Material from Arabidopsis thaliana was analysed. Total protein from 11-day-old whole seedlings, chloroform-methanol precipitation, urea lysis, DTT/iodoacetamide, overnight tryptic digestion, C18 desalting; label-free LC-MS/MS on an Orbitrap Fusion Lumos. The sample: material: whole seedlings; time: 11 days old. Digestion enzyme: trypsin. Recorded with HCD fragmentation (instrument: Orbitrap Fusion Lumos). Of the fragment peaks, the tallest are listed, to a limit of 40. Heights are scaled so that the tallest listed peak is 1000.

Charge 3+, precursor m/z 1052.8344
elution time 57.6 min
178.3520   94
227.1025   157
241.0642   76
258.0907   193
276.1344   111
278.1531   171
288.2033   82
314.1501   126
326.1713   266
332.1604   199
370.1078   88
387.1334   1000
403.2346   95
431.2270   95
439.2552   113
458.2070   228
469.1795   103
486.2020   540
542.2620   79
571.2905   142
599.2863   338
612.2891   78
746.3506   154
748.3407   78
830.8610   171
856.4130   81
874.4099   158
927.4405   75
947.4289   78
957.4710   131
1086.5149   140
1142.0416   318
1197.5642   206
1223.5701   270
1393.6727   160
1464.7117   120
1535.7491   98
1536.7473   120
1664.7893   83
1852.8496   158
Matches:
1. C(cam)PEVLFQPSFVGMEAAGIHETTYNSIMK | confident
Mods: carbamidomethylation on C1; Calculated mass: 3155.4766 Da; Intensity explained: 85%; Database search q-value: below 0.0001; Observed mass: 3155.481 Da
Annotation:
int(PE) 227.1025
b2 258.0907
int(FQ) 276.1344
y2 278.1531
int(PSF-H2O) 314.1501
int(PEV) 326.1713
int(PSF) 332.1604
b3 387.1334
int(PSFV) 431.2270
int(PEVL) 439.2552
a4 458.2070
b4 486.2020
a5 571.2905
b5 599.2863
y10++ 612.2891
b6 746.3506
y7 856.4130
b7 874.4099
y8 957.4710
y9 1086.5149
y21++ 1142.0416
y22-NH3++ 1197.5642
y10 1223.5701
y12 1393.6727
y13 1464.7117
y14 1535.7491
y14 isotope 1536.7473
y15 1664.7893
y17 1852.8496